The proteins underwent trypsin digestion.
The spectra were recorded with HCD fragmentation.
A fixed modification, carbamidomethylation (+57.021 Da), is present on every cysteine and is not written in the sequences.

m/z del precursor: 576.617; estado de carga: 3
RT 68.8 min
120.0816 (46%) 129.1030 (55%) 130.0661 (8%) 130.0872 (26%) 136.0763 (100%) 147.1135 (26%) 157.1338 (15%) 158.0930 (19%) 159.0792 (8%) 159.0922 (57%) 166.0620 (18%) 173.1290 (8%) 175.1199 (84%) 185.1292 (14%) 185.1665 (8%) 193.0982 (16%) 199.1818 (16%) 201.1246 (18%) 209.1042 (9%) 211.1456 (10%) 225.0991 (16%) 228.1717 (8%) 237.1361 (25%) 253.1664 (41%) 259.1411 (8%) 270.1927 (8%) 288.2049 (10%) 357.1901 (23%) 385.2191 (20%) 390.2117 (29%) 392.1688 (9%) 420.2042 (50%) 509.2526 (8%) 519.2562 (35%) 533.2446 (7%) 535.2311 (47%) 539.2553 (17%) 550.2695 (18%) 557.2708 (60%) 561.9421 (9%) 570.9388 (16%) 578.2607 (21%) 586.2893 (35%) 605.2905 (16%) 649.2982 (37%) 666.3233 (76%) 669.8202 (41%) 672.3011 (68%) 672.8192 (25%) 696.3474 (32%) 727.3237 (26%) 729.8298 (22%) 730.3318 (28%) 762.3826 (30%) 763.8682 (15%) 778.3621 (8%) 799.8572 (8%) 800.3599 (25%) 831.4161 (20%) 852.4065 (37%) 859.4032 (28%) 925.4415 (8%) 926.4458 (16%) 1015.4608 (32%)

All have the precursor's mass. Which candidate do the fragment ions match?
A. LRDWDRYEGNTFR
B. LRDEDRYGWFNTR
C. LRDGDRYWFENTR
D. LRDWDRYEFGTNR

The answer is C, LRDGDRYWFENTR. A count of matched b and y ions gives 5 for A, 8 for B, 14 for C and 7 for D.

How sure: 99%
Peak labels:
- y(1), 175.12
- y(3), 390.21
- y(4), 519.26
- y(5), 666.32
- y(6), 852.41
- y(7), 1015.46
- y(8)^2, 586.29
- y(11)^2, 729.83
- b(2), 270.19
- b(3), 385.22
- b(5), 557.27
- b(6)^2, 357.19
- b(9)^2, 605.29
- b(10)^2, 669.82
- y(1)-17, 158.09
- y(2)-17, 259.14
- y(5)-17, 649.30
- b(2)-17, 253.17
- b(5)-18, 539.26
- b(6)-17, 696.35
- b(7)-17, 859.40
- p-17^3, 570.94
- imm. F, 120.08
- imm. Y, 136.08
- imm. W, 159.09
- y(11)^2+i, 730.33